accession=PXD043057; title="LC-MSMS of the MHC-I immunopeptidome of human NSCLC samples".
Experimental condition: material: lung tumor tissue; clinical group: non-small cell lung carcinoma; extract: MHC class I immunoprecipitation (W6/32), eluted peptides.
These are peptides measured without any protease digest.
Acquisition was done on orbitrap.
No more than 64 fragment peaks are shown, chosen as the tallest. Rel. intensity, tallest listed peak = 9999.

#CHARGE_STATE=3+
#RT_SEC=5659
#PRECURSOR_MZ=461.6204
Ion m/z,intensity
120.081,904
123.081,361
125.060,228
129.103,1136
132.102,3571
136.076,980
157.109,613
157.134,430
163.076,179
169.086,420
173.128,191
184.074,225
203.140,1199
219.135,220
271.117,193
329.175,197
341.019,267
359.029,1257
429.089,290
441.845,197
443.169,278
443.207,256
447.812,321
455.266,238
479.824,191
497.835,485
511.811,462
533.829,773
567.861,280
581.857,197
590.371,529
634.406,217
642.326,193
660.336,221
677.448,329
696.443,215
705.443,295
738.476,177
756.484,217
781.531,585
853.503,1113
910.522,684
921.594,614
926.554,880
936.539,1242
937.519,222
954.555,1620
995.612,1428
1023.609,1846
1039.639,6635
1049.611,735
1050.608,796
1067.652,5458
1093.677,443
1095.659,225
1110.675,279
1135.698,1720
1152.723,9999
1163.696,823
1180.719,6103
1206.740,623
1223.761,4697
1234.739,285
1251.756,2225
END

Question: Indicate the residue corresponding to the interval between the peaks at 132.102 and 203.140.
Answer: A difference of 71.038 is observed; it matches alanine (A), residue mass 71.037.

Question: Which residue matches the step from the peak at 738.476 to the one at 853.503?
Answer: Measured gap 115.027 versus residue mass 115.027: a match to aspartate (D).

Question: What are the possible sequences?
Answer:
1. RPKTVRDTLLAL - 99%

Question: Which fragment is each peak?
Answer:
- 132.102: y1
- 203.140: y2
- 581.857: b10-18^2
- 738.476: b6
- 853.503: b7
- 926.554: a8
- 936.539: b8-18
- 937.519: b8-17
- 954.555: b8
- 1050.608: b9-17
- 1152.723: a10
- 1163.696: b10-17
- 1180.719: b10
- 1223.761: a11
- 1234.739: b11-17
- 1251.756: b11

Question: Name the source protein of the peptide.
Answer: Interferon regulatory factor 2-binding protein 2 (IRF2BP2, Q7Z5L9), residues 301 to 312.

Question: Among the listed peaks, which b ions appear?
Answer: b6, b7, b8, b10 and b11.

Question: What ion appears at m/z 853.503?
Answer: At m/z 853.503: b7, corresponding to the first 7 residues (RPKTVRD), charge 1+.

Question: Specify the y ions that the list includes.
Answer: y1 and y2.